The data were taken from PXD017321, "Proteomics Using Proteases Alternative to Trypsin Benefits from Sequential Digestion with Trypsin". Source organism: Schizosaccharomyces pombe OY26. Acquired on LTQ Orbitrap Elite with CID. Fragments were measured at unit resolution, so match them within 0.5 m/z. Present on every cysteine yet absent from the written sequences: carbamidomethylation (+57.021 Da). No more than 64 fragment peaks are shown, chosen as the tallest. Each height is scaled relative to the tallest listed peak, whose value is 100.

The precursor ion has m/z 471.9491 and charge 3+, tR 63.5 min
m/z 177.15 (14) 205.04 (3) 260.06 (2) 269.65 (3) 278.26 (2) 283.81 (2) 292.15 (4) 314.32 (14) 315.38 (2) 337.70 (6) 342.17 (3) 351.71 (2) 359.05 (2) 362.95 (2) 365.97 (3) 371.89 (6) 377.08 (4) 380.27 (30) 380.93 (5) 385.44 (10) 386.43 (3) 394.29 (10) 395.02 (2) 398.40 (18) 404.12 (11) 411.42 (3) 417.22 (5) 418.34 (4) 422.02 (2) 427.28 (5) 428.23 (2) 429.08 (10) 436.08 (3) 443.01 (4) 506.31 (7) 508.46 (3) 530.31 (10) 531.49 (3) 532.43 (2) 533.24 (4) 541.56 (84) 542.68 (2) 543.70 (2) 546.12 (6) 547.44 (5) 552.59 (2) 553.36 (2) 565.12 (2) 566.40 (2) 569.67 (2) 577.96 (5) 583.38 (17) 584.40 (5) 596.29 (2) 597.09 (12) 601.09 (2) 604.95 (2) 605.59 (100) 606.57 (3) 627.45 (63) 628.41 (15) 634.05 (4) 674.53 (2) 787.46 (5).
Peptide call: GFKARNLPIRIE [0.99]
Monoisotopic mass: 1412.8252 Da; Precursor error: +0.2 ppm; Bond coverage: 5 of 11; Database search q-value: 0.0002; Protein: Hexokinase-2 (hxk2, P50521); Residues: 181-192; Taxon: Schizosaccharomyces pombe; Precursor neutral mass: 1412.825 Da; Residues the ladder does not order: G1-F2, A4-L7, R10-E12
Fragment ions: a2 177.15 | b2 205.04 | y5++ 314.32 | b7-H2O++ or b10+++ 385.44 | b7++ 394.29 | b4 or y10+++ 404.12 | y3 417.22 | y4 530.31 | y4 iso1 531.49 | y9++ 541.56 | y10++ 605.59 | y5 627.45 | y5 iso1 628.41 | b7 787.46